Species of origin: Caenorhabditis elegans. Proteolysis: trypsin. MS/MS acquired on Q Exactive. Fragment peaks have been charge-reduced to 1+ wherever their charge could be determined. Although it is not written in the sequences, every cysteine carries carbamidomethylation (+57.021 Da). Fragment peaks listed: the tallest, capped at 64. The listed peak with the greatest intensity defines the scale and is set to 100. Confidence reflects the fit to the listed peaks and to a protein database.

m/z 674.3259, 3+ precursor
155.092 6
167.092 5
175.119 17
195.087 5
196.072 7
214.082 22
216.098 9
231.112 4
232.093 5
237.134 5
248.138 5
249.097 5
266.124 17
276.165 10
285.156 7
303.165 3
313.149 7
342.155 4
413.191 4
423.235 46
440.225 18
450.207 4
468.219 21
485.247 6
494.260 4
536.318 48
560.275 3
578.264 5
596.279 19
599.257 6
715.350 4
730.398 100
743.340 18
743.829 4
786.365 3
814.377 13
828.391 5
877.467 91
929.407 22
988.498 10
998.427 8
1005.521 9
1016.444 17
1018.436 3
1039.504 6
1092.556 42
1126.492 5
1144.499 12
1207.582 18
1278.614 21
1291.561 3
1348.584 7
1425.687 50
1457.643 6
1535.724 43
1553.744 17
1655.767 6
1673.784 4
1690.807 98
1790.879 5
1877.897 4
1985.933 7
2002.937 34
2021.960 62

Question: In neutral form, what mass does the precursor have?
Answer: 2019.956 Da, found by subtracting 1.00728 from the m/z and multiplying the difference by 3.

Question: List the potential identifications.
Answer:
1. GSSVHQFADSQFGHIFTR: firm

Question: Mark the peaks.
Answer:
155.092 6 ?
167.092 5 GH-28 internal
175.119 17 y1
195.087 5 GH internal
196.072 7 ?
214.082 22 b3-18
216.098 9 SQ internal
231.112 4 ?
232.093 5 b3
237.134 5 VH internal
248.138 5 ?
249.097 5 ?
266.124 17 HQ internal
276.165 10 y2
285.156 7 ?
303.165 3 ?
313.149 7 b4-18
342.155 4 FGH internal
413.191 4 HQF internal
423.235 46 y3
440.225 18 a5
450.207 4 b5-18
468.219 21 b5
485.247 6 ?
494.260 4 y8-18^2+
536.318 48 y4
560.275 3 ?
578.264 5 b6-18
596.279 19 b6
599.257 6 ?
715.350 4 a7
730.398 100 y6
743.340 18 b7
743.829 4 ?
786.365 3 ?
814.377 13 b8
828.391 5 ?
877.467 91 y7
929.407 22 b9
988.498 10 y8-17
998.427 8 b10-18
1005.521 9 y8
1016.444 17 b10
1018.436 3 ?
1039.504 6 ?
1092.556 42 y9
1126.492 5 b11-18
1144.499 12 b11
1207.582 18 y10
1278.614 21 y11
1291.561 3 b12
1348.584 7 b13
1425.687 50 y12
1457.643 6 ?
1535.724 43 y13-18
1553.744 17 y13
1655.767 6 ?
1673.784 4 y14-17
1690.807 98 y14
1790.879 5 ?
1877.897 4 ?
1985.933 7 ?
2002.937 34 ?
2021.960 62 ?

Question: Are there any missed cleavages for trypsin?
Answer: Missed sites: 0.